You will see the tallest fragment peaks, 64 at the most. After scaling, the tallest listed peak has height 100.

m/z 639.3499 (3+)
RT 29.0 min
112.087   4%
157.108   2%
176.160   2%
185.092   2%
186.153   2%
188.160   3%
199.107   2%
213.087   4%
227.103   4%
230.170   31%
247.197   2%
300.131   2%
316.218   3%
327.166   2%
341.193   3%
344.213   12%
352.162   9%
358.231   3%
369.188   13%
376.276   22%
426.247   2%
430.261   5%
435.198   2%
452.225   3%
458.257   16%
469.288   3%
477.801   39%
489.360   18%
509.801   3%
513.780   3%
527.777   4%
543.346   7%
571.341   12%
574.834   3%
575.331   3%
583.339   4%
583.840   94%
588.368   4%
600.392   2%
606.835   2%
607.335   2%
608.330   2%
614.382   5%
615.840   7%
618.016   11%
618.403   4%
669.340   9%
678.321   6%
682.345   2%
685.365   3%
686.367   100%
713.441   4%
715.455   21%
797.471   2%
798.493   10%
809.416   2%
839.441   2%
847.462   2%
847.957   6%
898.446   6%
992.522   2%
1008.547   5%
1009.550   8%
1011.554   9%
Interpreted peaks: 376.28 y1 | 489.36 y2 | 618.40 y3 | 715.46 y4 | 358.23 y4 2+ | 509.80 y6 2+ | 615.84 y8 2+ | 344.21 b1 | 458.26 b2 | 571.34 b3 | 686.37 b4 | 898.45 b6 | 527.78 b7 2+ | 600.39 y3-H2O | 798.49 y5-CH4SO | 477.80 y6-CH4SO 2+ | 583.84 y8-CH4SO 2+ | 606.84 y8-H2O 2+ | 669.34 b4-NH3 | 316.22 a1 | 430.26 a2 | 543.35 a3 | 618.02 precursor-CH4SO 3+ | 185.09 DP-CO internal | 199.11 PE-CO internal | 213.09 DP internal | 227.10 PE internal | 369.19 PDR internal | 112.09 immonium R-NH3 | 230.17 intact tag | 607.34 y8-H2O 2+ M+1
Best candidate: [+229.1629]-NNLDPDRM[+15.9949]PEIK[+229.1629]
Estimated confidence: very high, 99%
Mods: a TMT 6/10/11-plex tag on the N-terminus, oxidation on M8 and a TMT 6/10/11-plex tag on K12
Molecular formula: C76[13C]8H140N20[15N]2O26S
Calculated monoisotopic mass: 1915.0239 Da
Matched intensity: 81%
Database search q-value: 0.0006
From protein: Ecto-ADP-ribosyltransferase 3 (Art3, Q8R2G4)
Observed mass: 1915.028 Da

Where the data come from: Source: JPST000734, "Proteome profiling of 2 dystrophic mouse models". The specimen is from Mus musculus. Experimental condition: strain: C57BL/6 background; material: tibialis anterior muscle; health: mixed: healthy and Duchenne muscular dystrophy models; time: 80 weeks of age; multiplexed genotypes: wild type, mdx, mdx52 (3 mice each); fraction: IEF fraction 49. enzyme=trypsin. Tandem mass spectra were obtained on Q Exactive by means of HCD fragmentation.